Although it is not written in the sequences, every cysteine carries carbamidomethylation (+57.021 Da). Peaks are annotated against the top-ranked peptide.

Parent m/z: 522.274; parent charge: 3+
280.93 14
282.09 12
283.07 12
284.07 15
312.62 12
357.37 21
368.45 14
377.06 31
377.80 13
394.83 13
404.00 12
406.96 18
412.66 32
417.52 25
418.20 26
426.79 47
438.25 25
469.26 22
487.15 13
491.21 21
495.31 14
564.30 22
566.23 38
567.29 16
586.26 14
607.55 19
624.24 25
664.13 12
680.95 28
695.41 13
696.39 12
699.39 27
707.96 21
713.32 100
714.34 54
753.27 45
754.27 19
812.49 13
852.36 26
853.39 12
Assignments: 312.62 -> b5²⁺ | 357.37 -> y6²⁺ | 377.06 -> b6²⁺ | 406.96 -> y7²⁺ | 426.79 -> b7²⁺ | 438.25 -> y4 | 491.21 -> b8-H2O²⁺ | 495.31 -> b4 | 564.30 -> y10²⁺ or b9²⁺ | 566.23 -> y5 | 567.29 -> y5 M+1 | 624.24 -> b5 | 695.41 -> y6-H2O | 707.96 -> b12²⁺ | 713.32 -> y6 | 714.34 -> y6 M+1 | 753.27 -> b6 | 754.27 -> b6 M+1 | 812.49 -> y7 | 852.36 -> b7 | 853.39 -> b7 M+1
Proposed peptide: M[Oxidation]R[Label:13C(6)]QGEEVFQSLSK[Label:2H(4)]
Probability correct: 99%
Modified residues: oxidation on M1, a heavy SILAC label on R2 and a SILAC label on K13; Chemical formula: C59[13C]6H103[2H]4N19O23S; Bond coverage: 7 of 12; Species: Homo sapiens; Measured neutral mass: 1563.800 Da; Order not shown by the fragments: M1-G4, S10-S12

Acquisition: The origin of the sample is Homo sapiens. Sample details: strain: RPE-1; material: cell lysate; extract: GFP nanotrap immunoprecipitation; silac channels: GFP (light), GFP-SNX3 (medium), GFP-SNX12 (heavy). For digestion, trypsin was used. Instrument = LTQ Orbitrap Velos; fragmentation = CID. Fragment masses are of low resolution, good to about 0.5 m/z.